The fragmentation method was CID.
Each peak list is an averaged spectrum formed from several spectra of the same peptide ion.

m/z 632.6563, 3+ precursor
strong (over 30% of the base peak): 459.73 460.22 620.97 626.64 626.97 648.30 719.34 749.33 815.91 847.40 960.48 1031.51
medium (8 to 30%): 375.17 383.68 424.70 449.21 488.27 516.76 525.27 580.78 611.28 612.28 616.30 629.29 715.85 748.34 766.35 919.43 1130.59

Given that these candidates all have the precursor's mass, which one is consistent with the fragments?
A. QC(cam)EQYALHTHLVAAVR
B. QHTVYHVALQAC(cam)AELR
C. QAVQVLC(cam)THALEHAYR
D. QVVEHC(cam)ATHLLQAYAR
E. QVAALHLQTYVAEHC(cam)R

B
The matched b and y ions number 0 for A, 13 for B, 1 for C, 0 for D and 0 for E.

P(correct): 99%
Ions assigned: {"626.97": "precursor-NH3 3+", "719.34": "y6", "847.40": "y7", "626.64": "precursor-H2O 3+", "1031.51": "y9", "960.48": "y8", "648.30": "y5", "815.91": "y14 2+", "749.33": "b6-NH3", "459.73": "b8-H2O 2+", "460.22": "b8-NH3 2+", "611.28": "b5-H2O", "424.70": "b7-NH3 2+", "748.34": "b6-H2O", "580.78": "b10-NH3 2+", "525.27": "b9 2+", "766.35": "b6", "383.68": "b6 2+", "488.27": "y4", "516.76": "b9-NH3 2+", "1130.59": "y10", "919.43": "b8-NH3", "629.29": "b5", "449.21": "b4-NH3", "715.85": "y12 2+", "616.30": "b11-NH3 2+"}